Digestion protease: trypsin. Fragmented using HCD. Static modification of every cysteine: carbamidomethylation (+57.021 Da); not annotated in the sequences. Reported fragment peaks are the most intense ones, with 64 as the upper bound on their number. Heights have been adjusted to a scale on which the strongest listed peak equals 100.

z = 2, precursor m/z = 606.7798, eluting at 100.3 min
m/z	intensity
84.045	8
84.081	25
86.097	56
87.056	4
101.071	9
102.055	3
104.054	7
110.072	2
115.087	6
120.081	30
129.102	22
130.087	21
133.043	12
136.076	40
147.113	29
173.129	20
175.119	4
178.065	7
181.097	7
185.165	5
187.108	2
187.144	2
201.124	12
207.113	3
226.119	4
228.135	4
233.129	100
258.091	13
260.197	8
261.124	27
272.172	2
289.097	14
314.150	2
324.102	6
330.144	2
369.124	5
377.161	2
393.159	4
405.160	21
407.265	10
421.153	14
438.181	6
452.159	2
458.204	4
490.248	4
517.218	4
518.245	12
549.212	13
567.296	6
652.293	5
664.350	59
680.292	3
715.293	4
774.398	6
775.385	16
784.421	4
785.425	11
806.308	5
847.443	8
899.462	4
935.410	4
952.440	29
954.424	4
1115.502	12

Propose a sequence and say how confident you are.
PYCQPCFLK 0.99

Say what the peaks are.
84.045,Imm-Q-NH3
84.081,Imm-K-NH3
86.097,Imm-L/I
101.071,Imm-Q
120.081,Imm-F
129.102,y1-H2O
130.087,y1-NH3
133.043,Imm-C(cam)
136.076,Imm-Y
147.113,y1
226.119,internal-QP
233.129,a2
258.091,internal-PC
260.197,y2
261.124,b2
289.097,internal-CQ
324.102,internal-YC
393.159,a3
405.160,internal-PCF
407.265,y3
421.153,b3
452.159,internal-YCQ
518.245,internal-PCFL
549.212,b4
567.296,y4
664.350,y5
775.385,y6-NH3
935.410,y7-NH3
952.440,y7
1115.502,y8

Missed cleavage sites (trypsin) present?
None were missed.

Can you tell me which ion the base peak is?
Peak at m/z 233.129, assigned a2: the first 2 residues (PY), charge 1+, minus CO.

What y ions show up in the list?
y1, y2, y3, y4, y5, y7 and y8.